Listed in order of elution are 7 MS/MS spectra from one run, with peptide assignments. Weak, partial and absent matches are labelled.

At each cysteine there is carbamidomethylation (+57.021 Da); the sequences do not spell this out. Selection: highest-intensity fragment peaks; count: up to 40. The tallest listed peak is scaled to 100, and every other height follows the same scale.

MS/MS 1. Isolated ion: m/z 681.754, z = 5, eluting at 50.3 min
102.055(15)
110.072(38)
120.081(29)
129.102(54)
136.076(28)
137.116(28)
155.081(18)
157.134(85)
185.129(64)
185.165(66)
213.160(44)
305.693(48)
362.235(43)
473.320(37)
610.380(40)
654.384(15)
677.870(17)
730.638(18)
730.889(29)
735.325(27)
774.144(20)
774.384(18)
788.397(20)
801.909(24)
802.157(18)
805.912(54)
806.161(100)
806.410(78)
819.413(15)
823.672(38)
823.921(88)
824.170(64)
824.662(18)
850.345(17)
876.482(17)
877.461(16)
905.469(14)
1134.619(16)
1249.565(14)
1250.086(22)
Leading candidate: LAADDFRVKYETELAMRQSVENDIHGLRK (about even, 60%); else something else (about even, 40%)
Precursor neutral mass: 3403.734 Da
What each peak is: a2 157.134, b2 185.129, y1-H2O 129.102, y5²⁺ 305.693, y6²⁺ 362.235, y5 610.380, imm H 110.072, y4 473.320, imm F 120.081, imm Y 136.076, y15²⁺ 877.461, imm E 102.055

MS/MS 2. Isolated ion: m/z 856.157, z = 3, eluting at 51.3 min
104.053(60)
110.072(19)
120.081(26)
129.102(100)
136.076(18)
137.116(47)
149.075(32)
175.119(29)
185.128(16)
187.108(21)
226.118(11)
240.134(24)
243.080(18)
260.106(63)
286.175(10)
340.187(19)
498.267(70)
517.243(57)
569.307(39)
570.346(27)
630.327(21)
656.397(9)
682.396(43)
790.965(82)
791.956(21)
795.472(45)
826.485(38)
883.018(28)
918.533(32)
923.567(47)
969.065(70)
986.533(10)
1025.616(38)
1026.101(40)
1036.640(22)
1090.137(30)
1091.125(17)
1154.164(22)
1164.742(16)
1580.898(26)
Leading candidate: MQKEITALAPSTMKIKIIAPPER (almost certain, 99%)
Calculated mass: 2565.4386 Da
Bonds covered: 16 of 22
Precursor neutral mass: 2565.449 Da
What each peak is: y14²⁺ 790.965, y18²⁺ 969.065, y4 498.267, b2 260.106, imm M 104.053, b4 517.243, y8 923.567, y7 795.472, y6 682.396, b19-H2O²⁺ 1026.101, y5 569.307, y15²⁺ 826.485, y19²⁺ 1025.616, y17²⁺ 918.533, y20²⁺ 1090.137, y1 175.119, y16²⁺ 883.018, y14 1580.898, y9 1036.640, y21²⁺ 1154.164, b5 630.327, b2-NH3 243.080, y10 1164.742, int. AL 185.128, int. ITA 286.175, b9 986.533

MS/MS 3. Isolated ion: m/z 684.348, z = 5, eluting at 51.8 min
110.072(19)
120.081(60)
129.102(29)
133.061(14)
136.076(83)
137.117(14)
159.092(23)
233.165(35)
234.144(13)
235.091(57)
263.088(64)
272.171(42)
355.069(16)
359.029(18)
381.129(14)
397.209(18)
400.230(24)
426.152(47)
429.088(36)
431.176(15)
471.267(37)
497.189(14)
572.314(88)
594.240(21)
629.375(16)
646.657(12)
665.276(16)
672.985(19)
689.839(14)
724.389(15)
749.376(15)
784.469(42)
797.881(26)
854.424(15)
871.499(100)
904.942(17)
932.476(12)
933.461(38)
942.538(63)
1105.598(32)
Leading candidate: LFDANKDRFN(deam)HFSLTLNTNHGHILVDYSK (less likely, 25%); else LFDAN(deam)KDRFNHFSLTLNTNHGHILVDYSK (less likely, 20%); else LFDANKDRFNHFSLTLNTNHGHILVDYSK with an M+1 precursor (less likely, 5%); else something else (about even, 50%)
Precursor neutral mass: 3416.704 Da
What each peak is, taking the likeliest candidate: imm Y 136.076, imm F 120.081, a2 233.165, y1-H2O 129.102, int. KDR 400.230, imm H 110.072, y3 397.209, y6 724.389, y13²⁺ 749.376, y2 234.144

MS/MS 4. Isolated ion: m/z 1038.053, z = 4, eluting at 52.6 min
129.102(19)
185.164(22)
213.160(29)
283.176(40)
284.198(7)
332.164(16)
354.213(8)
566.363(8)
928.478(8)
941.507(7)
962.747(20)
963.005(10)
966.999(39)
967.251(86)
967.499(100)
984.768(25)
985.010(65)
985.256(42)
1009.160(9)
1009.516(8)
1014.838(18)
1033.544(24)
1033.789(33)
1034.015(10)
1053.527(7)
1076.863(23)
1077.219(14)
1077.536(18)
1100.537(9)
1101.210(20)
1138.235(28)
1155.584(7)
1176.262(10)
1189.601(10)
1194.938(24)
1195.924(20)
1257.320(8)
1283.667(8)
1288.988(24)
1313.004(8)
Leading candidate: IVAPGKGILAADESTGSIAKRLQSIGTENTEENRRFYR with an M+1 precursor (about even, 50%); else something else (about even, 50%)
Precursor neutral mass: 4148.183 Da (M+1 peak)
What each peak is: y35⁴⁺+2i 967.499, y35⁴⁺+i 967.251, int. PGK 283.176, y35⁴⁺ 966.999, precursor-NH3⁴⁺+i 1033.789, b2 213.160, y30³⁺ 1138.235, y32³⁺ 1194.938, precursor-NH3⁴⁺ 1033.544, y35³⁺ 1288.988, y28³⁺ 1076.863, a2 185.164, y26³⁺ 1014.838, y29³⁺ 1100.537, b6 566.363, int. APGK 354.213, b3 284.198

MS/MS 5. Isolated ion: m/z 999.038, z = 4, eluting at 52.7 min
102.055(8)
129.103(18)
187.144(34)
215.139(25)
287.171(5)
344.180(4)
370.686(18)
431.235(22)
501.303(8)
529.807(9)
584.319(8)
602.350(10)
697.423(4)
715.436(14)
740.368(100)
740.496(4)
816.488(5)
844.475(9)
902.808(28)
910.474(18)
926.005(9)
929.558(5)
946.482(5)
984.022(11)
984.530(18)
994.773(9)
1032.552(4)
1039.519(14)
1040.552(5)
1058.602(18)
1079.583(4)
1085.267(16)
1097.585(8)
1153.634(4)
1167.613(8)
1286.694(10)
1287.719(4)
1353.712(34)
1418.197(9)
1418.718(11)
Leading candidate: TLTGKTITLEVEPSDTIENVKAKIQDKEGIPPDQQR with an M+1 precursor (highly likely, 90%)
Calculated mass: 3991.1114 Da
Bonds covered: 16 of 35
Precursor neutral mass: 3992.123 Da (M+1 peak)
What each peak is: y6 740.368, y24²⁺ 1353.712, a2 187.144, y24³⁺ 902.808, b2 215.139, y3 431.235, y6²⁺ 370.686, y8 910.474, b10 1058.602, b7 715.436, y9 1039.519, b6 602.350, y16²⁺ 926.005, b10²⁺ 529.807, y10²⁺ 584.319, y10 1167.613, imm E 102.055, b5 501.303, b8 816.488, b9 929.558, int. TGK 287.171, int. TLE 344.180, b7-H2O 697.423, y20²⁺ 1153.634, y18²⁺ 1032.552

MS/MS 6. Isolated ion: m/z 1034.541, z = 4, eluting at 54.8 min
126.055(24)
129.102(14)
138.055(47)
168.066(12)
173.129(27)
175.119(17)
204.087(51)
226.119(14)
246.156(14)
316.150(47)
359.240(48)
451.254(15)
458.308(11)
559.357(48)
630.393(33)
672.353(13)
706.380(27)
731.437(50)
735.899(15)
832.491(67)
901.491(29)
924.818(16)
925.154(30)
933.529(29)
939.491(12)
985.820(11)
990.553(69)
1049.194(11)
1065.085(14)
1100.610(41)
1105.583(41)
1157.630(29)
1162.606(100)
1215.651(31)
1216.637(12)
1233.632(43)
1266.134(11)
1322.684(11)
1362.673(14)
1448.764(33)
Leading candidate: SIDLKDKYKNIGAKLVQDVANNTNEEAGDGTTTATVLAR with an M+1 precursor (highly likely, 85%); else something else (less likely, 15%)
Calculated mass: 4133.1240 Da
Bonds covered: 19 of 38
Precursor neutral mass: 4134.135 Da (M+1 peak)
What each peak is: y12 1162.606, y10 990.553, y8 832.491, y7 731.437, y3 359.240, y5 559.357, b3 316.150, y13 1233.632, y11 1105.583, b20²⁺ 1100.610, y6 630.393, y13-H2O 1215.651, b25³⁺+i 925.154, b21²⁺ 1157.630, y9 933.529, a2 173.129, y1 175.119, b25³⁺ 924.818, y14 1362.673, b19²⁺ 1065.085, y2 246.156, b6 672.353, y4 458.308

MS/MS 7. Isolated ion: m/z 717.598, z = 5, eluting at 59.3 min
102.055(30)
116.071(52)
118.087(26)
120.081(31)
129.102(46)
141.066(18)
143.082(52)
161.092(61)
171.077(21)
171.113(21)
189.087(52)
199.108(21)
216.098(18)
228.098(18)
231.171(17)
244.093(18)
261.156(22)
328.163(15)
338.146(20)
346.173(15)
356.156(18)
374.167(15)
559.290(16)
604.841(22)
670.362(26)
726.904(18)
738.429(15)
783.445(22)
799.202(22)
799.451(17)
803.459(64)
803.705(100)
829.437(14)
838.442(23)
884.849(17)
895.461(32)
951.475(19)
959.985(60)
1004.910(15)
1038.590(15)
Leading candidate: STGGAPTFNVTVTKTDKTLVLLMGKEGVHGGLINK (highly likely, 90%)
Calculated mass: 3582.9444 Da
Bonds covered: 11 of 34
Precursor neutral mass: 3582.954 Da
What each peak is: a2 161.092, b2 189.087, y1-H2O 129.102, b18-NH3²⁺ 895.461, imm F 120.081, imm E 102.055, y13²⁺ 670.362, y2 261.156, y15²⁺ 783.445, y12²⁺ 604.841, b2-H2O 171.077, b5-H2O 356.156, int. TGG 216.098, b3-H2O 228.098, y14²⁺ 726.904, y25³⁺ 884.849, int. PTFNV 559.290, b5 374.167, y28³⁺ 1004.910, y29³⁺ 1038.590, y7 738.429, a5 346.173

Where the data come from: The sample was obtained from Homo sapiens. Experimental condition: strain: MCF-7; material: cell lysate; method: SILAC, Q Exactive; silac pair: MCF-7 vs MCF-7 control. The peptides result from digestion with trypsin. MS/MS fragmentation: HCD.